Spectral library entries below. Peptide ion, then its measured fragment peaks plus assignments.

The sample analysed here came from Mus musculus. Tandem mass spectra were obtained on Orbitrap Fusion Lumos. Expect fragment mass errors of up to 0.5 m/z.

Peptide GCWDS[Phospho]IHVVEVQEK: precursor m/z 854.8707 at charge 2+
```
129.11[550] = y1-H2O
130.16[389]
136.14[225]
147.11[374] = y1
159.04[1000] = immonium W
171.07[193]
173.02[152]
175.23[277]
185.10[237]
187.10[373]
199.15[172]
201.18[186]
209.18[309]
213.11[193]
216.99[188]
227.09[160]
228.17[235]
229.21[252]
237.15[362]
240.11[333]
258.19[510]
272.14[186]
274.12[165]
276.12[442] = y2
285.08[338]
298.12[244]
300.09[335]
301.34[146]
302.19[347]
311.28[162]
318.08[364]
320.11[221]
321.09[158]
329.12[183] = b3-H2O
336.10[184]
340.14[155]
342.11[145]
345.07[155]
368.19[208]
386.19[302]
387.17[526]
388.11[153]
404.16[187] = y3
408.17[289]
425.45[175]
438.09[151]
445.72[176]
453.13[174]
465.16[306]
484.26[429] = y8 2+
485.30[201]
503.22[601] = y4
514.29[257]
530.19[197]
531.06[184]
549.14[241]
552.29[170]
563.51[231]
564.16[350]
570.13[155]
578.28[312]
584.92[283]
613.21[183]
614.30[168]
621.95[144]
632.28[410] = y5
641.86[176]
651.84[210]
665.41[173]
718.58[257]
726.26[187]
729.37[146]
731.35[681] = y6
738.43[150]
740.11[172]
746.27[177]
764.35[210]
771.20[184]
772.20[163]
781.23[222] = b7-H3PO4
793.55[149]
799.30[552]
800.22[148]
805.66[213]
814.92[173]
830.21[391]
870.23[178]
879.87[208]
898.28[452]
899.38[195]
967.38[590] = y8
968.33[273] = y8 M+1
984.26[226]
997.57[249]
998.45[236]
1080.40[241]
1126.42[463]
1127.32[253]
1225.53[164]
1226.39[191]
```
Confidence: 0.99

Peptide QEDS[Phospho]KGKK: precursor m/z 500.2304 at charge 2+
```
120.20[80]
127.07[499]
129.10[458] = y1-H2O
130.10[167]
136.14[104]
141.04[96]
147.07[179] = y1
155.08[83]
158.05[91]
158.96[79]
166.00[95]
173.17[84]
175.09[1000]
183.10[95]
185.08[138]
186.12[230]
201.12[152]
203.13[209]
204.10[165]
226.17[79]
228.21[89]
231.14[511] = y4 2+
235.03[98]
241.07[128] = b2-NH3
249.07[450]
254.24[79]
257.20[96] = y2-H2O
258.09[197] = b2
259.05[123]
262.08[163]
269.12[114]
271.18[117]
274.78[89]
281.28[106]
287.23[85]
290.31[151]
295.06[129]
299.35[363]
311.17[119]
312.19[202]
314.34[96]
315.15[120]
328.12[94]
331.54[83]
332.29[150] = y3
337.26[84]
338.01[93]
339.23[88]
344.30[100]
351.23[99]
355.14[109] = b3-H2O
357.25[95]
369.16[104]
373.19[308] = b3
381.19[100]
386.27[82]
392.43[125]
394.26[106]
398.22[97]
399.09[84]
403.16[148]
411.21[396]
413.16[79]
416.06[157]
417.42[84]
421.37[98]
425.17[78]
426.15[83]
427.51[109]
428.24[120]
432.78[86]
438.06[82]
442.02[79] = b4-H3PO4
444.17[160]
455.57[125]
463.99[138]
466.35[98]
481.23[75]
482.18[137]
483.03[124]
490.97[220]
498.17[195]
519.90[92]
523.10[84]
540.23[287] = b4
557.23[110]
563.18[85]
579.23[189]
597.13[245]
598.16[100]
611.30[398]
666.40[85]
667.33[235]
668.28[192]
708.33[125]
725.33[416] = b6
736.25[100]
779.32[114]
796.38[210]
927.36[78]
```
Confidence: 0.98

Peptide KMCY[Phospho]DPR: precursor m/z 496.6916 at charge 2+
```
129.12[98]
130.08[79]
131.14[24]
136.11[49]
143.13[22]
145.12[22]
147.11[93]
153.11[20]
157.11[24]
158.09[20]
159.08[68]
160.03[36]
170.10[55]
171.11[24]
173.12[41]
175.14[241] = y1
176.09[21]
180.17[22]
181.07[26]
183.14[31]
184.15[24]
185.17[44]
187.16[51]
195.14[24]
198.15[22]
201.09[39]
202.07[21]
203.12[29]
212.12[36]
213.13[31]
226.15[25]
229.12[26]
230.05[39]
244.09[22]
251.18[23]
254.13[32]
255.17[57]
260.16[53] = b2
261.22[30]
264.12[21]
270.10[36]
272.18[1000] = y2
273.20[147]
281.18[23]
282.13[20]
284.07[20]
285.24[27]
298.26[29]
303.05[23]
310.37[19]
338.12[19]
344.18[21]
358.13[20]
367.23[19]
369.25[30]
371.21[26]
377.22[20]
378.17[27]
387.21[28] = y3
395.96[22]
397.05[21]
413.26[21]
414.27[21]
415.21[38]
419.41[19]
423.18[23]
426.37[22]
429.22[22]
431.12[26]
432.15[20]
435.08[26]
440.11[22]
448.07[23]
452.31[19]
456.18[43]
459.21[28]
460.27[20]
461.40[20]
468.99[19]
474.01[22]
478.28[21]
479.21[27]
482.27[19]
487.31[21]
488.28[22]
489.21[40]
517.20[21]
518.25[23]
524.03[20]
544.21[33]
545.19[53]
546.26[27]
579.26[25]
617.29[20]
618.32[24]
630.28[25] = y4
658.26[26]
659.24[27]
689.29[24]
790.25[22]
```
Confidence: 0.99